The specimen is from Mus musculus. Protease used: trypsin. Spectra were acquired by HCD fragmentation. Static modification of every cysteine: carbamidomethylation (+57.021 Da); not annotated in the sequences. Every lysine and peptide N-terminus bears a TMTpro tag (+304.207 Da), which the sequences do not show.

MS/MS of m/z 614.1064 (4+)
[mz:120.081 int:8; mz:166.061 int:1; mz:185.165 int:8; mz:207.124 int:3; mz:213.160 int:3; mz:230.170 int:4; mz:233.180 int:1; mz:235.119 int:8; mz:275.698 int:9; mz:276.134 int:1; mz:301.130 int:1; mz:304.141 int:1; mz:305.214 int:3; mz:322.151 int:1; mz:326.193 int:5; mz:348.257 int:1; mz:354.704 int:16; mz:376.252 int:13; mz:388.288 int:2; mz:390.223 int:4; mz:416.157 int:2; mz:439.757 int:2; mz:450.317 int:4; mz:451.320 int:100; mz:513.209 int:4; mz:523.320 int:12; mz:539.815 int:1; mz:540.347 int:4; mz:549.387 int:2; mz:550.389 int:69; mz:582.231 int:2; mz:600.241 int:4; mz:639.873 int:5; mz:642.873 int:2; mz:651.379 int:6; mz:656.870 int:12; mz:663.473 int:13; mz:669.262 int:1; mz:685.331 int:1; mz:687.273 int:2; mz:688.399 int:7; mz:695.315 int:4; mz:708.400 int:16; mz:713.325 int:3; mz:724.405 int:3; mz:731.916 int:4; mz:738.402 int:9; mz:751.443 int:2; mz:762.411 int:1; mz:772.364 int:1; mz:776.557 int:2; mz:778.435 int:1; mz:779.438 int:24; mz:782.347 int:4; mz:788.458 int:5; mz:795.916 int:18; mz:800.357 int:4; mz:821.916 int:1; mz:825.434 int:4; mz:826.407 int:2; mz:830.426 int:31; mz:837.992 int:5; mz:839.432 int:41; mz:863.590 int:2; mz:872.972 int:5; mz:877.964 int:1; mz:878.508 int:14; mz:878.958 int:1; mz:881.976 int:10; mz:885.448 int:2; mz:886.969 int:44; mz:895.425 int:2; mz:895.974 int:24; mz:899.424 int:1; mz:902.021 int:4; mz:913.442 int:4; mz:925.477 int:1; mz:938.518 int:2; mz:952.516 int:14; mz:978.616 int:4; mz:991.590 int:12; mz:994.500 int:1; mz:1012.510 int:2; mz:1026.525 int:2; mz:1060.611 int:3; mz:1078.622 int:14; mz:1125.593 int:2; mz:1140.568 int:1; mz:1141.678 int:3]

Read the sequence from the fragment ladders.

Precursor at m/z 614.1064 and 4+, hence neutral mass 2452.396 Da.

In the y series, reading runs from the C-terminus and begins at water plus a proton (19.018):
y1 451.320: +432.302 = K(+304.21)
y2 550.389: +99.069 = V
y3 663.473: +113.084 = L/I
y4 776.557: +113.084 = L/I
y5 863.590: +87.033 = S
y6 978.616: +115.026 = D
y7 1141.678: +163.062 = Y
From the end of the y ladder to the whole peptide (MH+): 1311.73 = an unread stretch

Series: b; read from: N-terminus; start: a proton (1.007):
b1 376.252: +375.245 = A with the terminal +304.21
b2 523.320: +147.068 = F
b3 651.379: +128.059 = Q
b4 708.400: +57.021 = G
b5 779.438: +71.038 = A
b6 878.508: +99.070 = V
b7 991.590: +113.082 = L/I
b8 1078.622: +87.032 = S

Across the two ladders, b 1078.622 to the complement of y 1141.678: 234.11 = possibly A + Y, or F + S, or H + P

What the steps support is AFQGAVLS{234.11}YDSLLVK; they leave the rest open. I and L are not distinguished.

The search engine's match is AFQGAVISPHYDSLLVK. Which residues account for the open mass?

Gap 234.11 -> PH (234.112)
Total: 2452.398 Da calculated, 2452.396 Da from the precursor.

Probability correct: 99%
Ion assignments: y1 at 451.320; y2 at 550.389; y2++ at 275.698; y3 at 663.473; y4 at 776.557; y5 at 863.590; y6 at 978.616; y7 at 1141.678; y8++ at 639.873; y9++ at 688.399; y10++ at 731.916; y11++ at 788.458; y12++ at 837.992; y14++ at 902.021; b1 at 376.252; b2 at 523.320; b3 at 651.379; b4 at 708.400; b5 at 779.438; b6 at 878.508; b7 at 991.590; b8 at 1078.622; b10++ at 656.870; b11++ at 738.402; b12++ at 795.916; b13++ at 839.432; b14++ at 895.974; b15++ at 952.516; b5-NH3 at 762.411; b8-H2O at 1060.611; b13-H2O++ at 830.426; b14-H2O++ at 886.969; a1 at 348.257; a5 at 751.443; int. VI-CO at 185.165; int. PH-CO at 207.124; int. VI at 213.160; int. PH at 235.119; int. FQ at 276.134; int. HY at 301.130; int. SPH-H2O at 304.141; int. SPH at 322.151; int. HYD at 416.157; int. PHYD at 513.209; int. PHYDS at 600.241; int. PHYDSL at 713.325; F immonium at 120.081; cleaved tag at 305.214